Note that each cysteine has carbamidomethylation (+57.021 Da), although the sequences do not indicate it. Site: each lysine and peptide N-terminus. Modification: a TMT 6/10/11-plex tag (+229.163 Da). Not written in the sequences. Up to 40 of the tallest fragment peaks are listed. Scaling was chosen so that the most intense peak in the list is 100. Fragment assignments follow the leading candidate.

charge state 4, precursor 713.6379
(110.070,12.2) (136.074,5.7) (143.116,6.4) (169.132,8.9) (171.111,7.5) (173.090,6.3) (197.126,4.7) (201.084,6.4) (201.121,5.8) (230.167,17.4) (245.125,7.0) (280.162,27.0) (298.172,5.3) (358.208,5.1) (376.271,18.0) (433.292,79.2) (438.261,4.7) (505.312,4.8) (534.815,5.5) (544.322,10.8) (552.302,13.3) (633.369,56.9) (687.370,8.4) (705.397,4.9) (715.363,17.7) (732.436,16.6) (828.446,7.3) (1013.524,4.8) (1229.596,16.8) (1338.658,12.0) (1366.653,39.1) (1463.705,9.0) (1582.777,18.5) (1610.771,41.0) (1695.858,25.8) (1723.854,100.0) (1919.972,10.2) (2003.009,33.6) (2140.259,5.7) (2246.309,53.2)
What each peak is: 376.27 = y1+ +K | 433.29 = y2+ +G | 633.37 = y4+ +AE | 732.44 = y5+ +V | 438.26 = b2+ +AH | 552.30 = b3+ +N | 715.36 = b4+ +Y | 828.45 = b5+ +L | 1013.52 = b7+ +GQ | 1229.60 = b9+ +TD | 1366.65 = b10+ +H | 1463.71 = b11+ +P | 1610.77 = b12+ +F | 1723.85 = b13+ +L | 1919.97 = b15+ +PV | 544.32 = y3-H2O+ | 358.21 = y5-NH3++ | 2003.01 = b16-H2O+ | 687.37 = a4+ | 1338.66 = a10+ | 1582.78 = a12+ | 1695.86 = a13+ | 143.12 = internal LG-CO | 169.13 = internal PV-CO | 171.11 = internal LG | 173.09 = internal AE-CO | 197.13 = internal PV | 201.08 = internal AE | 201.12 = internal VT | 245.13 = internal PF | 280.16 = internal PVT-H2O | 298.17 = internal PVT | 110.07 = Imm-H | 136.07 = Imm-Y | 230.17 = whole tag
First choice: AHNYLGQTDHPFLPVTVVAEGK
Match confidence: high
Mods: only the fixed ones; Formula: C125[13C]8H205N31[15N]2O36; Matched intensity: 90%; Bonds covered: 15 of 21; Protein match: Gelsolin-like domain-containing protein (NEMVEDRAFT_v1g98476, A7RZ88); Organism: Nematostella vectensis; Neutral mass: 2850.522 Da; Cleavage: one end was not made by the enzyme; Residues the ladder does not order: A1-H2, G6-Q7, T8-D9, P14-V15, T16-V17, A19-E20

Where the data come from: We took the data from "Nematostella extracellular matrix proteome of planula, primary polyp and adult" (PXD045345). Sample source (organism): Nematostella vectensis. The sample: material: decellularized mesoglea (extracellular matrix). Digestion protease: trypsin. The spectra were recorded on Q Exactive.